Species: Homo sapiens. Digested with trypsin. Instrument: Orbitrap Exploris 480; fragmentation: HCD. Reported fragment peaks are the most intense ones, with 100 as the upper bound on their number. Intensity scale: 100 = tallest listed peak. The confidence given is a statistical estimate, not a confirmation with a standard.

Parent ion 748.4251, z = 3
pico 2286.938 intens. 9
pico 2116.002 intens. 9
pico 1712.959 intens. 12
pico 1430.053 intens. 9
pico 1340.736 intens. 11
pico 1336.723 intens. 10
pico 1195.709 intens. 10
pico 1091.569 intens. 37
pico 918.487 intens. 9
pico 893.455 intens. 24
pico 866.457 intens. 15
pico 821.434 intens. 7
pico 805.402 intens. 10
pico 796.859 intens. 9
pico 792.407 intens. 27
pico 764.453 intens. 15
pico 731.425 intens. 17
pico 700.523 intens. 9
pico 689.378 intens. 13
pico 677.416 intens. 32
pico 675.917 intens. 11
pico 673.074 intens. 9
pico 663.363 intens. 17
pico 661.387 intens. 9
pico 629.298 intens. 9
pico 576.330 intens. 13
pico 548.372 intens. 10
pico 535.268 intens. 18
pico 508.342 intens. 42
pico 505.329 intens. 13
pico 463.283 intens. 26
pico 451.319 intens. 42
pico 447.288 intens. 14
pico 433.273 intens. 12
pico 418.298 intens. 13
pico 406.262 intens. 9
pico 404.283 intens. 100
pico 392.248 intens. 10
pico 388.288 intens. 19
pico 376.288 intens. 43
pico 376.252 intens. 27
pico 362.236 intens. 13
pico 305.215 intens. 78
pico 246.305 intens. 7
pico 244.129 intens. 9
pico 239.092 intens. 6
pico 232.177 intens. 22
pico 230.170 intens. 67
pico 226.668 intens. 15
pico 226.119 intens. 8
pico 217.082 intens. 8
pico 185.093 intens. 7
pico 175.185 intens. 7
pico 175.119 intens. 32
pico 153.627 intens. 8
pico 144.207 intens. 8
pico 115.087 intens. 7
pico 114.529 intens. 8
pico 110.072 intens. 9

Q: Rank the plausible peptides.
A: [TMTpro]-AAESETPGK[TMTpro]SPEK[TMTpro]
Posterior probability: 99%
Other contenders: -

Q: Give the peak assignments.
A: 451.319 y1; 677.416 y3; 764.453 y4; 675.917 y7^2; 376.252 b1; 447.288 b2; 576.330 b3; 663.363 b4; 792.407 b5; 893.455 b6; 305.215 intact tag